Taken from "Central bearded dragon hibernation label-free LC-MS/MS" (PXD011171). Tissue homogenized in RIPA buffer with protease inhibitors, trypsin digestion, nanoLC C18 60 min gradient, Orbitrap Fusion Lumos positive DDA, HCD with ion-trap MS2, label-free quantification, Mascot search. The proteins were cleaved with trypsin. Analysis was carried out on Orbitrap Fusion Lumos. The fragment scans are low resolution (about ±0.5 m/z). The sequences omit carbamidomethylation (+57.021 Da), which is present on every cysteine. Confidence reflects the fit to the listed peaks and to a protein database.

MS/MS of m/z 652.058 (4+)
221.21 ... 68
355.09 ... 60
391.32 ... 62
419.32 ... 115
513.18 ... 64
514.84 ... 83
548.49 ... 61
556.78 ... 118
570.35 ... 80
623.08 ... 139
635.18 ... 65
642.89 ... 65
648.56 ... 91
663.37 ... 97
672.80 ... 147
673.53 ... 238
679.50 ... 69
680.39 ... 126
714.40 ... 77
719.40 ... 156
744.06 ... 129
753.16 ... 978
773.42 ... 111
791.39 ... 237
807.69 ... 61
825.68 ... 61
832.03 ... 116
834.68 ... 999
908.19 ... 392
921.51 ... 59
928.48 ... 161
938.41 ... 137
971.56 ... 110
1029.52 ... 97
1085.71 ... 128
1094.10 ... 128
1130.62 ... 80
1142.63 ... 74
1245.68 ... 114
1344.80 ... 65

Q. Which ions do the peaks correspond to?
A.
y6+ 679.50
y7+ +K 807.69
y10+ +DCY 1245.68
y11+ +V 1344.80
y11++ 672.80
y12++ +C 753.16
y13++ +Y 834.68
y13+++ 556.78
y14++ +F 908.19
y15+++ +Q 648.56
y16++ +D 1029.52
y17++ +E 1094.10
b4+ 419.32
b5+ +E 548.49
b6+ +D 663.37
b7+ +Q 791.39
b8+ +F 938.41
y12-H2O++ 744.06
y13-H2O++ 825.68
b7-H2O+ 773.42
b8-NH3+ 921.51
a2+ 221.21
a4+ 391.32

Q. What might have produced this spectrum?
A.
* FTAVEDQFYCVDCYKSFVAKK	firm, 99%

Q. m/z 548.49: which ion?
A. m/z 548.49 is b5+: the first 5 residues (FTAVE), charge 1+.

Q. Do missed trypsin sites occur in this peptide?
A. 2 (after K15 and K20).

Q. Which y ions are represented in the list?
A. y6, y7, y10, y11, y12, y13, y14, y15, y16 and y17.

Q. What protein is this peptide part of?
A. Four and a half LIM domains protein 1 (FHL1, A0A6J0V5X6), residues 217 to 237.